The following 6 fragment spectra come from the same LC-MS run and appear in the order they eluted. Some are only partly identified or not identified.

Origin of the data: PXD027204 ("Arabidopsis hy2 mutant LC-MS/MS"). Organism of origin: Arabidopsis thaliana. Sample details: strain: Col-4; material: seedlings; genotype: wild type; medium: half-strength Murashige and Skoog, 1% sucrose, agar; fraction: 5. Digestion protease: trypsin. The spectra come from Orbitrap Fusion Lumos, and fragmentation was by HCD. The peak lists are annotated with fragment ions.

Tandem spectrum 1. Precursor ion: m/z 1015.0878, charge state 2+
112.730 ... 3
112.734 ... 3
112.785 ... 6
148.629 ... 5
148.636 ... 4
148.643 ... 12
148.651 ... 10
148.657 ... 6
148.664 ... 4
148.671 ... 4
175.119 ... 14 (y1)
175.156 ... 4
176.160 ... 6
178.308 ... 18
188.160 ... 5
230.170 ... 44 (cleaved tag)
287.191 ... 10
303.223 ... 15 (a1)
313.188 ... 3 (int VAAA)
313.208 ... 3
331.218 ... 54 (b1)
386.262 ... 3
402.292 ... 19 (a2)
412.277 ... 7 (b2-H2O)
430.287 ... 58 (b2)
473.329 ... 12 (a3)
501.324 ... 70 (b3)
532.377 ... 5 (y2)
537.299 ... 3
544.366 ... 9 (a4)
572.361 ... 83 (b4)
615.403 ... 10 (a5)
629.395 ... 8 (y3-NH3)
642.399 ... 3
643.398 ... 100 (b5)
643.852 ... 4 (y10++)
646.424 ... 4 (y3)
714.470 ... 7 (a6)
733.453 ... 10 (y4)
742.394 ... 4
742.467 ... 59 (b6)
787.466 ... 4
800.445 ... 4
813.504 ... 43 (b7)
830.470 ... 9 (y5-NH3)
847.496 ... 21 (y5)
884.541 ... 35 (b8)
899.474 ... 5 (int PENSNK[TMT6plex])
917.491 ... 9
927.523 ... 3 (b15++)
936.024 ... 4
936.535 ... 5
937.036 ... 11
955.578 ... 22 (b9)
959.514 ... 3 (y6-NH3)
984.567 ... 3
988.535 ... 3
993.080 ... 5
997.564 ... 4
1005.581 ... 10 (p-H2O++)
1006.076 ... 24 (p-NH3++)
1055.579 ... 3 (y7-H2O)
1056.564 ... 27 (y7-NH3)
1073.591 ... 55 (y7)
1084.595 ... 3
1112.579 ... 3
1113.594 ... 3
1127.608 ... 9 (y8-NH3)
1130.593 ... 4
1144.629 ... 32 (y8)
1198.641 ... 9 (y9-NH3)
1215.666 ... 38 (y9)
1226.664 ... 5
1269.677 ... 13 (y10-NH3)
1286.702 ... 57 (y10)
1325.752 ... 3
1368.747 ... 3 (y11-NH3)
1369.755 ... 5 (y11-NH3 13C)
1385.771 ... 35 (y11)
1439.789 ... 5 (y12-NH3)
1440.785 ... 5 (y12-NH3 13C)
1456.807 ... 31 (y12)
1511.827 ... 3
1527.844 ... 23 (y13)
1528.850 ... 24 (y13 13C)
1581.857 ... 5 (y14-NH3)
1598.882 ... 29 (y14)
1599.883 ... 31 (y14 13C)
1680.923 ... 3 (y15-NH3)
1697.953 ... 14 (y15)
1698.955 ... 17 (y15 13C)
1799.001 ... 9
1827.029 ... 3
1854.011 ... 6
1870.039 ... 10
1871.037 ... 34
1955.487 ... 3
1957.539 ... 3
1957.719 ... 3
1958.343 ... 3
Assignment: [TMT6plex]-TVAAAVAAAPENSNK[TMT6plex]R selected as M+1
Assignment confidence: 99%

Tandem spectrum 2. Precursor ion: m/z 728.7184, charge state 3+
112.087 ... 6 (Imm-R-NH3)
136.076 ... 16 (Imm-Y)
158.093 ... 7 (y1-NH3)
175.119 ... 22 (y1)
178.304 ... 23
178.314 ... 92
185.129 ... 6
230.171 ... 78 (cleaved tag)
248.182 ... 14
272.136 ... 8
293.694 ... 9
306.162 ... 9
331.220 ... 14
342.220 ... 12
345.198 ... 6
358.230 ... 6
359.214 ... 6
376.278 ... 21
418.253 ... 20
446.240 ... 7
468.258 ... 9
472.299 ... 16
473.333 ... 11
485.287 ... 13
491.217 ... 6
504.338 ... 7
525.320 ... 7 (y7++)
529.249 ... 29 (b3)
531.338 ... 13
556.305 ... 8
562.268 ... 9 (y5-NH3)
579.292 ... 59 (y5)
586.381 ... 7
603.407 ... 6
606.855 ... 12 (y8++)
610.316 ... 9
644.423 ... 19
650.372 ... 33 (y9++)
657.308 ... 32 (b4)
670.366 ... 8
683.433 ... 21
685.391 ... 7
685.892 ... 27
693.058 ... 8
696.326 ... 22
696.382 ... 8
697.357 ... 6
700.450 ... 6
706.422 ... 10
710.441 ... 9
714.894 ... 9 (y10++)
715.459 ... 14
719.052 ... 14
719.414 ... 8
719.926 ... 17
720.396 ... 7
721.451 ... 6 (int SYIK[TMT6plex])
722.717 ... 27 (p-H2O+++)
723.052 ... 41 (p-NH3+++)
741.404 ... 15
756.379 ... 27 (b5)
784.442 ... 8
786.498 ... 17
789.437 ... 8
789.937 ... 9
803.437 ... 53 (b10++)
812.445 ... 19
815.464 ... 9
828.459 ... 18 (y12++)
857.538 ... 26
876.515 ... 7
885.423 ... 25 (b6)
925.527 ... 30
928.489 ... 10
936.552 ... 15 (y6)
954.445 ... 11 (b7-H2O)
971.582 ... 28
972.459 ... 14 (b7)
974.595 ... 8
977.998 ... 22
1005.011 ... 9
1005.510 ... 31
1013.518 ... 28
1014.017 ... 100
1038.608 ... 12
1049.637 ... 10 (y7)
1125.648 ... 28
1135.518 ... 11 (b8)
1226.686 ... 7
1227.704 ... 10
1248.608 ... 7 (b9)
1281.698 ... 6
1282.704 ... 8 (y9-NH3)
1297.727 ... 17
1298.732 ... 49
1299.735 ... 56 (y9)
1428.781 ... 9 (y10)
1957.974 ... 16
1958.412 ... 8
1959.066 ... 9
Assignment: [TMT6plex]-SD[Dehydrated]DQVESYIK[TMT6plex]PSYGR
Assignment confidence: 35%
Not ruled out: [TMT6plex]-SDD[Dehydrated]QVESYIK[TMT6plex]PSYGR (35%); [TMT6plex]-S[Dehydrated]DDQVESYIK[TMT6plex]PSYGR (20%)

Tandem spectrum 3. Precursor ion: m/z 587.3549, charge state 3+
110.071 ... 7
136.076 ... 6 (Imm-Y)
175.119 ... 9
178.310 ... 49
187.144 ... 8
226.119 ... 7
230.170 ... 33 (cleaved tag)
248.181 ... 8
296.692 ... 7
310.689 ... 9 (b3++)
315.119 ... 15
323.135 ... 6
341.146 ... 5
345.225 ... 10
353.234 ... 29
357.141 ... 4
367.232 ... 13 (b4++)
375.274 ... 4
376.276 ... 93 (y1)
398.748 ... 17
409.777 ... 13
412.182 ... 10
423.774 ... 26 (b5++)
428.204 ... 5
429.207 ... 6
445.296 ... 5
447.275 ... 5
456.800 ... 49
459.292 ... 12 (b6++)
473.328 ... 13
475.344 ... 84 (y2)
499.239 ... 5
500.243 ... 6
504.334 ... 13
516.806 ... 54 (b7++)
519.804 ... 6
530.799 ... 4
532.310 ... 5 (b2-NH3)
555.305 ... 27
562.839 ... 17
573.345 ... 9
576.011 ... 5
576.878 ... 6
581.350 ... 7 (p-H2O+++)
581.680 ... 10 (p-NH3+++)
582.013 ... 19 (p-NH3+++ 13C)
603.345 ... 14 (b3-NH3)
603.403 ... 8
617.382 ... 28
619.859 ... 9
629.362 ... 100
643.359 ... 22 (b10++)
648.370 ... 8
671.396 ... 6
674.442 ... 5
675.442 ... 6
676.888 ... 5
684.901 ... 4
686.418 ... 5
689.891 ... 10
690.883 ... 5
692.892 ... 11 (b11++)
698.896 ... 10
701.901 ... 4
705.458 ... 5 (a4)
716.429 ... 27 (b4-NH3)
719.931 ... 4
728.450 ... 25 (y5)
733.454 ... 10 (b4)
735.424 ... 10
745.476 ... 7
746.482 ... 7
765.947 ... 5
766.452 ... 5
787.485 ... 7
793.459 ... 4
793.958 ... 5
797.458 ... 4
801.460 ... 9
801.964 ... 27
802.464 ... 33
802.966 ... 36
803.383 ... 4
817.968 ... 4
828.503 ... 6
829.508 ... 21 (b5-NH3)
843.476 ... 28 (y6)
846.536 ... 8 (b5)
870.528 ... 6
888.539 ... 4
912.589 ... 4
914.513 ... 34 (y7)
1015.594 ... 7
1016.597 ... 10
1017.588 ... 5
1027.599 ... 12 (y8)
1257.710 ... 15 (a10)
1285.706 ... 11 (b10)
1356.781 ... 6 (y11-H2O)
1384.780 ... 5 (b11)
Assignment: [TMT6plex]-RYAILADD[Dehydrated]GVVK[TMT6plex]
Assignment confidence: 85%

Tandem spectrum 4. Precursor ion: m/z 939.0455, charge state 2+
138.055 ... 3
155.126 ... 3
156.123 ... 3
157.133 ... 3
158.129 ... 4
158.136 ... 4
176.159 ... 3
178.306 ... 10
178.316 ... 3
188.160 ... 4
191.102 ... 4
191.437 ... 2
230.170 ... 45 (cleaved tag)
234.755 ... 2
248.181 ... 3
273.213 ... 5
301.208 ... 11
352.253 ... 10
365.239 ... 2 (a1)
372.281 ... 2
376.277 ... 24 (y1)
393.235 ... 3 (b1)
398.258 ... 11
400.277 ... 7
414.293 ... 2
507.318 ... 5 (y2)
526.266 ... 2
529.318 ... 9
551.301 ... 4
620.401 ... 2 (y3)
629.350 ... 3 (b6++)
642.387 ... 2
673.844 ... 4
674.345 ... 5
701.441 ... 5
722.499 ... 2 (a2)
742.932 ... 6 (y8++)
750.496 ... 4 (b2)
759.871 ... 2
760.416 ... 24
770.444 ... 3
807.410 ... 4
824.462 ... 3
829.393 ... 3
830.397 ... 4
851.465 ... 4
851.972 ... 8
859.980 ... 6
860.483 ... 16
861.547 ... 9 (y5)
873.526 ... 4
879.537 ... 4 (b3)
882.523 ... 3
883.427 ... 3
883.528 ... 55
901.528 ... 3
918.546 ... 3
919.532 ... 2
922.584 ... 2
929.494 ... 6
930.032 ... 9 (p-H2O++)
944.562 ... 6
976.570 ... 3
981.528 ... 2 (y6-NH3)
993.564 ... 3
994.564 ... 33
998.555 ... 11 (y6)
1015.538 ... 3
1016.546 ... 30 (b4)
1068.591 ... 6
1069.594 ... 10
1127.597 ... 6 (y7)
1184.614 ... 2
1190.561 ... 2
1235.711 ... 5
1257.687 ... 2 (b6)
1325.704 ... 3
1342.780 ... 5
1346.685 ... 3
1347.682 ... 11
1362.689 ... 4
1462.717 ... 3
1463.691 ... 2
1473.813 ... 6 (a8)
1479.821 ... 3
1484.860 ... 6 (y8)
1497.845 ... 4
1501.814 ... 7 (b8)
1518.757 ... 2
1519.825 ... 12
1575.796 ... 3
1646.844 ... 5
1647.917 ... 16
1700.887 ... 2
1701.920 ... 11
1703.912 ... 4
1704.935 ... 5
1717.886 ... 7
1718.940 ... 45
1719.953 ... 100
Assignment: [TMT6plex]-YK[TMT6plex]EDIQLMK[TMT6plex] + a sodium ion in place of a proton (+21.982 Da) (site open)
Assignment confidence: 90%

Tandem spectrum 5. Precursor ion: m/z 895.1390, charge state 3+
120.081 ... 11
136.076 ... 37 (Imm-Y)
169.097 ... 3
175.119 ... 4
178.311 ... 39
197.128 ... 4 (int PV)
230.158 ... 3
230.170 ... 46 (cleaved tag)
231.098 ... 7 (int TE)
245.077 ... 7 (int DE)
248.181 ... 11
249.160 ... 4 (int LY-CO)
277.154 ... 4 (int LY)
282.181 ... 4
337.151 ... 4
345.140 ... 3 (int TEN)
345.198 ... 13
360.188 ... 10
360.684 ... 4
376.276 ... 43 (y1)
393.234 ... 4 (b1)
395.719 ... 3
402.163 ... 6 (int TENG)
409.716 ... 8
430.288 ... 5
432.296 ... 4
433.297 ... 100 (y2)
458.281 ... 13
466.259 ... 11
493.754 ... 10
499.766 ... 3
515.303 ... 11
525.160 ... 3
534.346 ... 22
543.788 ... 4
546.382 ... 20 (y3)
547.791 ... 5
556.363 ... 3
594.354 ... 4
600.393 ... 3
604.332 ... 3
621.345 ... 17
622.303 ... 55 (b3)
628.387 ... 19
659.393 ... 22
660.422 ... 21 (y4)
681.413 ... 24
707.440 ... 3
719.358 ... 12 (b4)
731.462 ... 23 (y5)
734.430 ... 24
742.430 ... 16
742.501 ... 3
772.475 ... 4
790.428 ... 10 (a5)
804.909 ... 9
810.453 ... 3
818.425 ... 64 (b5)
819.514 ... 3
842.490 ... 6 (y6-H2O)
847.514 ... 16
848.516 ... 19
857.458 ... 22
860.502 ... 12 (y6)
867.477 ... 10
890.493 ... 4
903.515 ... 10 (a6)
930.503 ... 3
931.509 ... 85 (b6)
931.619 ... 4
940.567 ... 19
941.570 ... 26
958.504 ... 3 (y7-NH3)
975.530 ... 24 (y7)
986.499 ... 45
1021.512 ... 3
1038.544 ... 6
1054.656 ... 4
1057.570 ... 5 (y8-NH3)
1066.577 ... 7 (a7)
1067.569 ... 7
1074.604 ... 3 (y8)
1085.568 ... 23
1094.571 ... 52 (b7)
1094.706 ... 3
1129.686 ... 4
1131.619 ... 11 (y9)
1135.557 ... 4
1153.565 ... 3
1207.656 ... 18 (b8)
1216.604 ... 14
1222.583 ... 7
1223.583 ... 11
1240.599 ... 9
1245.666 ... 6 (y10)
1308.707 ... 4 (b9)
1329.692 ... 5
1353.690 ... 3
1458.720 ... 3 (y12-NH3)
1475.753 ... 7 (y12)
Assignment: [TMT6plex]-YNDPVLYITENGVDEANIGK[TMT6plex] selected as M+1
Assignment confidence: 99%

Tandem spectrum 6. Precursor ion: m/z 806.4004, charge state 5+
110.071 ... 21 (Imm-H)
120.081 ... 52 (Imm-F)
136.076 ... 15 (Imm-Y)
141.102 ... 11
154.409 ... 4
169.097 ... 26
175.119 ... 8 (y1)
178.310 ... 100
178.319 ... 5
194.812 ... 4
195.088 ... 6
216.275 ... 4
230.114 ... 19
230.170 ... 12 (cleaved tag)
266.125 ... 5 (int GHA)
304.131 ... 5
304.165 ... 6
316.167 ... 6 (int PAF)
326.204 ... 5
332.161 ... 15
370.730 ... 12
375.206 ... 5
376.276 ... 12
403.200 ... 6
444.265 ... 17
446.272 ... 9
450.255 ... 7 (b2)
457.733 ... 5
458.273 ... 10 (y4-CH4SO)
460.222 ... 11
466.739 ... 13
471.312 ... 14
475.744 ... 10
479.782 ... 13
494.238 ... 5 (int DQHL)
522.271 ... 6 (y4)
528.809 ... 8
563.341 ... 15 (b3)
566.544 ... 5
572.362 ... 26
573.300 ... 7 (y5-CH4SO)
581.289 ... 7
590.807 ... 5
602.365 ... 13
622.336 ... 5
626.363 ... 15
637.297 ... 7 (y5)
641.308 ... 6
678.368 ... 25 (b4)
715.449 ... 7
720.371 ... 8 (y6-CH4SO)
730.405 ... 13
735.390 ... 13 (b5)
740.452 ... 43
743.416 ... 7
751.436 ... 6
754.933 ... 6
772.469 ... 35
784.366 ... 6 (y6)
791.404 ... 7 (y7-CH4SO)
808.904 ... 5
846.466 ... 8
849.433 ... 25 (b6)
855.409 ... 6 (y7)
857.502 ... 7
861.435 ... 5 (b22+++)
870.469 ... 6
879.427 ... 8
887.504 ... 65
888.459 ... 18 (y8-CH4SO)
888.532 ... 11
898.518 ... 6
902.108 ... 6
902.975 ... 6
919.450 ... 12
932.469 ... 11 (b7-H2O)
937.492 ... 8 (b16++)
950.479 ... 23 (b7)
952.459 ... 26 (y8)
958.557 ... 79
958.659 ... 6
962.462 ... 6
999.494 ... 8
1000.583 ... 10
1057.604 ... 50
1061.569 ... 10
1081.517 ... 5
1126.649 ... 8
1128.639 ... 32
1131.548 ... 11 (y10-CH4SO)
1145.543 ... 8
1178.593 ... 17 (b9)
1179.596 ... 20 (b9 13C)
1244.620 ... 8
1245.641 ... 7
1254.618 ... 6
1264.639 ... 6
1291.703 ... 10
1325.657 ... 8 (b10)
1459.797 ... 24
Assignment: [TMT6plex]-YGLDGNTIDFIGHAVALHTNDQHLDQPAFDTVM[Oxidation]R selected as M+1
Assignment confidence: 85%